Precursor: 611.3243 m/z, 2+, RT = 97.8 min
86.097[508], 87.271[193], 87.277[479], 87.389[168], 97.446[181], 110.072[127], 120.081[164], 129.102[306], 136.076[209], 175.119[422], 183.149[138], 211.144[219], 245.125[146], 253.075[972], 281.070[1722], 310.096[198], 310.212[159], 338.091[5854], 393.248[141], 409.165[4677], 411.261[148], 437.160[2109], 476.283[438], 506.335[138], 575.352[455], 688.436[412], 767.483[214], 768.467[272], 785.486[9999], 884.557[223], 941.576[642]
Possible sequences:
#1 C[+39.9949]HGVPLVTISR - 75%
Assigned peaks:
86.097	imm(L/I)
110.072	imm(H)
175.119	y1
183.149	PL-28 internal
211.144	PL internal
245.125	y2-17
253.075	a2
281.070	b2
310.096	a3
310.212	VPL internal
338.091	b3
393.248	y7^2+
409.165	a4
411.261	PLVT internal
437.160	b4
476.283	y4
575.352	y5
688.436	y6
767.483	y7-18
768.467	y7-17
785.486	y7
884.557	y8
941.576	y9

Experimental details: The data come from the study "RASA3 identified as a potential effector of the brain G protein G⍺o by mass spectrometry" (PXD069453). The sample was sourced from Mus musculus. The sample: material: whole brain lysate immunoprecipitate; treatment: control IgG IP; extract: gel plug in-gel tryptic digest. Protein digestion was performed with trypsin. For these measurements the instrument was Q Exactive Plus and fragmentation was done by HCD.